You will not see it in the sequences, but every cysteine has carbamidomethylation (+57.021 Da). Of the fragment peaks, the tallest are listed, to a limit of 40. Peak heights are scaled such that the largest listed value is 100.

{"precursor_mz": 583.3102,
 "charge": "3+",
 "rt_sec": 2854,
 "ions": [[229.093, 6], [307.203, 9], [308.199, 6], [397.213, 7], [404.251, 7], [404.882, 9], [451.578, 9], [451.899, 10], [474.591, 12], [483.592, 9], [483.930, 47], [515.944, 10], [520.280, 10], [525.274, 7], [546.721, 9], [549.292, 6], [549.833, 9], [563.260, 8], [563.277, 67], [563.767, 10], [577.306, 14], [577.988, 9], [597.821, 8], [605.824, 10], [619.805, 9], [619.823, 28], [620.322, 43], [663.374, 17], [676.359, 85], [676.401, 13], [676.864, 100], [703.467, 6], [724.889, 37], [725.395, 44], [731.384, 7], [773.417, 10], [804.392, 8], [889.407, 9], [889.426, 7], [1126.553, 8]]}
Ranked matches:
- SGNTFRPEVHLLPPPS 90%
Elemental formula: C79H122N22O23 | Calculated monoisotopic mass: 1746.9053 Da | Error: +2.0 ppm | Explained intensity: 61% | Measured neutral mass: 1746.909 Da | Specificity: one end was not made by the enzyme | Order not fixed by the main ion series: S1-E8, V9-H10, P15-S16
Peak labels:
676.864: b12(2+)+i
676.359: b12(2+)
563.277: b10(2+)
725.395: b13(2+)+i
620.322: b11(2+)+i
724.889: b13(2+)
619.823: b11(2+)
577.306: prec-H2O(3+)
773.417: b14(2+)
397.213: y4
889.426: b8
308.199: LPP internal

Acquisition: Organisms in this study: Homo sapiens and Sus scrofa domesticus. Proteolytic enzyme: trypsin. Acquisition instrument: Bruker Daltonics timsTOF series.